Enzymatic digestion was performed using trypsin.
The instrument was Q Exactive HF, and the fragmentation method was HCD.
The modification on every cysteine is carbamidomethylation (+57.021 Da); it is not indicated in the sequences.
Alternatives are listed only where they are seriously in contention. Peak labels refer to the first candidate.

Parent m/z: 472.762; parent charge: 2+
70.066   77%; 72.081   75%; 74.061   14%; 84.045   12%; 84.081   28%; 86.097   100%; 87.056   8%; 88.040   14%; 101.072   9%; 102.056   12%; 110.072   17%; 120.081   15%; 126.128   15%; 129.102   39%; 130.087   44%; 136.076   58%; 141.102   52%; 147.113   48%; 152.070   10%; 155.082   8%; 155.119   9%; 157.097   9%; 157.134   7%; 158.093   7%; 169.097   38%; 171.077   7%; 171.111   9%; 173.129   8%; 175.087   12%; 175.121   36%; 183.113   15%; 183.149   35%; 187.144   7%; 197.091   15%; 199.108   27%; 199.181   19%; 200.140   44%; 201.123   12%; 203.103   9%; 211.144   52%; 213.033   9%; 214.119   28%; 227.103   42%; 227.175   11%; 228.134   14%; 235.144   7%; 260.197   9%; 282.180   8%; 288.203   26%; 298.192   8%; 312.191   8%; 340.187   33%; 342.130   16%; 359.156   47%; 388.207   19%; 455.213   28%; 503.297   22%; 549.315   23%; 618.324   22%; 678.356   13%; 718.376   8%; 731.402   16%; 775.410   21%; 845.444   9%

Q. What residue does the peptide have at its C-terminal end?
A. Arginine [R].

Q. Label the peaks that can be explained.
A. y1 +R = 175.121; y2 +I = 288.203; y4 +TN = 503.297; y5 +D = 618.324; y6 +I = 731.402; y7 +N = 845.444; b2 +VN = 214.119; y1-NH3 = 158.093; b2-NH3 = 197.091; imm V = 72.081; imm T = 74.061; imm L/I = 86.097; imm N = 87.056; imm D = 88.040

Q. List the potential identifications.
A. VNIDTNIR, 0.99